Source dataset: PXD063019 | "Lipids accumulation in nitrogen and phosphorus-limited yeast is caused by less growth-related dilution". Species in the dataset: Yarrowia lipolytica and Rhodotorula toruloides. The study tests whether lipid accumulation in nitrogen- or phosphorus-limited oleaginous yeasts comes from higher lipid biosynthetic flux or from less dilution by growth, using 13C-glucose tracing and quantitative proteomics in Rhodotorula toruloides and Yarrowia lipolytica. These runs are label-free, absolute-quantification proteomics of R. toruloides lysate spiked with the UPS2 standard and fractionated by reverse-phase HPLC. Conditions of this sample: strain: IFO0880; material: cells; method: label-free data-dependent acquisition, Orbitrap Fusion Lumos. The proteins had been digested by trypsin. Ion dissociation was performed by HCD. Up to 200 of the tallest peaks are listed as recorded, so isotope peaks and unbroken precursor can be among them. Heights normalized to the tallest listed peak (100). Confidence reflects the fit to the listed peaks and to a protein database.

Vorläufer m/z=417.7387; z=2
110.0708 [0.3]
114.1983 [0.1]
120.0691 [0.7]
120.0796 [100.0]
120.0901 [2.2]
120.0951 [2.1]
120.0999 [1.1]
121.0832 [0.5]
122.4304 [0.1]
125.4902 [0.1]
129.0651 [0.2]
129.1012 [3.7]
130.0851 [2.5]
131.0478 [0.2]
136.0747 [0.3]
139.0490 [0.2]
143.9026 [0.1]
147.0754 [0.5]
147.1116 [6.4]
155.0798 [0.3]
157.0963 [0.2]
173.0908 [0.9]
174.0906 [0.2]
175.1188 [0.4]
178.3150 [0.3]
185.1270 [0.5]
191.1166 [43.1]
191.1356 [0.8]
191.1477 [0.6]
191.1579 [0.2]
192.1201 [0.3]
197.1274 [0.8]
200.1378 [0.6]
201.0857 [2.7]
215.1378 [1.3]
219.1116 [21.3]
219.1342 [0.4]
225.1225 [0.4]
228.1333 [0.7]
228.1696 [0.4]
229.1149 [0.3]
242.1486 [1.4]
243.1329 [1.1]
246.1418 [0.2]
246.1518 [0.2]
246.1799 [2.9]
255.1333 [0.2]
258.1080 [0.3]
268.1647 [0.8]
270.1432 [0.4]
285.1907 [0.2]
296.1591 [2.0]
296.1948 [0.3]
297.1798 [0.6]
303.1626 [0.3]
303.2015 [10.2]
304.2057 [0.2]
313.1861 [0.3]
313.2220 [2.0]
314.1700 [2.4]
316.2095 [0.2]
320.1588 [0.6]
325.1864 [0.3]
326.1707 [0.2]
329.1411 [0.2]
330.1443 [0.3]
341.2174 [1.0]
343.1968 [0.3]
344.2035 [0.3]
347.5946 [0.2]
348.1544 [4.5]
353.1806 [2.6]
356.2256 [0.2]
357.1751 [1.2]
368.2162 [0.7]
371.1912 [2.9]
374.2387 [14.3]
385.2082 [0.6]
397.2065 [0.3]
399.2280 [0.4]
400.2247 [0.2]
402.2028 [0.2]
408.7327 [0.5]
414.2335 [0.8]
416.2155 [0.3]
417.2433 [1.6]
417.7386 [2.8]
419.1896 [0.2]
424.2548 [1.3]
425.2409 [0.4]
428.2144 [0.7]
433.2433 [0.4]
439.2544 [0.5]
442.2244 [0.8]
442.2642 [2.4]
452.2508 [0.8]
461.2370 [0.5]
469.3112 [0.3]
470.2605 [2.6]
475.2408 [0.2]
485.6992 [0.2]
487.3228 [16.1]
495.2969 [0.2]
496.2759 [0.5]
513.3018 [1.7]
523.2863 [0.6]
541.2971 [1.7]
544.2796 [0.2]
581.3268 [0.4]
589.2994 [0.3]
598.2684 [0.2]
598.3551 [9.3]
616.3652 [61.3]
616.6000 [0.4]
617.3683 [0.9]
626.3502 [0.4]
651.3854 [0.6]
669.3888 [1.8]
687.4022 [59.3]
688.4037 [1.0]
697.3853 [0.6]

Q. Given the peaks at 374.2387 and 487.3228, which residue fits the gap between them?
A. The gap equals 113.0841 and corresponds to leucine or isoleucine (L/I), which has a residue mass of 113.0841.

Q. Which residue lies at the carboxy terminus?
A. K, lysine.

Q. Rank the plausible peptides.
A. FAELAGVK
Match probability: 99%

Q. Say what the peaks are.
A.
| m/z | ion |
|---|---|
| 147.1116 | y1 +K |
| 246.1799 | y2 +V |
| 303.2015 | y3 +G |
| 374.2387 | y4 +A |
| 487.3228 | y5 +L |
| 616.3652 | y6 +E |
| 687.4022 | y7 +A |
| 344.2035 | y7++ |
| 219.1116 | b2 +FA |
| 348.1544 | b3 +E |
| 461.2370 | b4 +L |
| 589.2994 | b6 +AG |
| 129.1012 | y1-H2O |
| 130.0851 | y1-NH3 |
| 228.1696 | y2-H2O |
| 285.1907 | y3-H2O |
| 356.2256 | y4-H2O |
| 598.3551 | y6-H2O |
| 669.3888 | y7-H2O |
| 330.1443 | b3-H2O |
| 191.1166 | a2 |
| 320.1588 | a3 |
| 433.2433 | a4 |
| 408.7327 | precursor-H2O++ |
| 417.7386 | precursor++ |
| 129.0651 | internal AG |
| 157.0963 | internal GV |
| 173.0908 | internal AE-CO |
| 185.1270 | internal LA |
| 201.0857 | internal AE |
| 215.1378 | internal EL-CO |
| 225.1225 | internal EL-H2O |
| 228.1333 | internal AGV |
| 242.1486 | internal LAG |
| 243.1329 | internal EL |
| 296.1591 | internal AEL-H2O |
| 314.1700 | internal AEL |
| 341.2174 | internal LAGV |
| 371.1912 | internal ELAG |
| 385.2082 | internal AELA |
| 120.0796 | immonium F |
| 304.2057 | y3 iso1 |
| 617.3683 | y6 iso1 |
| 688.4037 | y7 iso1 |

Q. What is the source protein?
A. phosphopyruvate hydratase (AAT19DRAFT_9037, A0A2T0AIZ8, Rhodotorula toruloides), residues 161 to 168; it is shared, with other genes numbering 2.

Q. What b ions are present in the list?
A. b2, b3, b4 and b6.

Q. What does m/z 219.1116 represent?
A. m/z 219.1116 represents b2, namely the first 2 residues (FA), charge 1+.